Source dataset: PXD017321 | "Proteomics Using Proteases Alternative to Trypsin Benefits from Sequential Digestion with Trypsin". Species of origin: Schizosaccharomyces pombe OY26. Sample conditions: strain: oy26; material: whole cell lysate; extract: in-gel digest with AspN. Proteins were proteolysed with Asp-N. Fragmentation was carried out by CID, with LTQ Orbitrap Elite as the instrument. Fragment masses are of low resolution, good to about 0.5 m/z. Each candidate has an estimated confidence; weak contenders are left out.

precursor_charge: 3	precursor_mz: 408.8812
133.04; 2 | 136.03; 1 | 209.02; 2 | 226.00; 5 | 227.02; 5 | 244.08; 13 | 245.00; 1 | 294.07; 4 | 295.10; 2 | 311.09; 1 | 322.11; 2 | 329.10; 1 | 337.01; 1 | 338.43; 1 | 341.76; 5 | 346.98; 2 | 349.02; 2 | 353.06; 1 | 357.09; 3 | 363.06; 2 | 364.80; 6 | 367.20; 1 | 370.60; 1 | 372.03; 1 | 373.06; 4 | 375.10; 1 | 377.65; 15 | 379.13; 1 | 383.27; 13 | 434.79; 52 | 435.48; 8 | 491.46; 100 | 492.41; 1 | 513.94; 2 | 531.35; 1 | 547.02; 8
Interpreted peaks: 341.76 -> y(5)^2 | 434.79 -> y(7)^2 +GE | 491.46 -> y(8)^2 +L | 244.08 -> b(2) +DQ | 357.09 -> b(3) +L | 226.00 -> b(2)-18 | 227.02 -> b(2)-17
Proposed peptide: DQLGELMKKY (90%)
PTMs: none; Theoretical neutral mass: 1223.6220 Da; Mass error: -0.2 ppm; Matched intensity: 66%; Backbone bonds with an ion: 3 of 9; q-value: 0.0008; Observed mass: 1223.622 Da